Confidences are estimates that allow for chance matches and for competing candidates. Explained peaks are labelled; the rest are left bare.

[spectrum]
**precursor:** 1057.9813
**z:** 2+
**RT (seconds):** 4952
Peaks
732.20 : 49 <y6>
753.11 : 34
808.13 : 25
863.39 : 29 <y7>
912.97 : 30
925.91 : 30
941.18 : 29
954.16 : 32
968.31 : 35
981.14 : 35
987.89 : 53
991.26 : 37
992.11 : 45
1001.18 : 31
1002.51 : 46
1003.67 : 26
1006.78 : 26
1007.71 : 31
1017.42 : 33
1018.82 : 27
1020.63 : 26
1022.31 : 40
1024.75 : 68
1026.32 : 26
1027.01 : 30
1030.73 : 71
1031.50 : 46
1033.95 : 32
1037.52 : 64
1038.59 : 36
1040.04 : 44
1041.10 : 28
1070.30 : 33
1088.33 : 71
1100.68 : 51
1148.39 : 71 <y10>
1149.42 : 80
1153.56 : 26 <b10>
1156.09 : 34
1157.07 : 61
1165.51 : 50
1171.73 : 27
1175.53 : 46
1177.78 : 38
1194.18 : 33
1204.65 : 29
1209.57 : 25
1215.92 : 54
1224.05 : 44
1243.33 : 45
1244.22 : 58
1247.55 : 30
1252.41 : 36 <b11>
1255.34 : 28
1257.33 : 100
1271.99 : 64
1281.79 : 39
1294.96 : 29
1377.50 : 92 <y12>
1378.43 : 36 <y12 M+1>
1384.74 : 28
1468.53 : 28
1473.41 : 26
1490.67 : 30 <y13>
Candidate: GYMSWITQGEVMDVDDLR - high, 90%
Molecular formula: C91H139N23O31S2; Explained intensity: 14%; Backbone bonds with an ion: 6 of 17; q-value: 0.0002; Precursor neutral mass: 2113.948 Da; Order not shown by the fragments: G1-W5, T7-Q8, G9-E10, D13-R18

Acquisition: The peptides come from proteins digested with trypsin. Fragment ions were generated by CID. Low-resolution MS/MS; allow 0.5 m/z on fragment masses.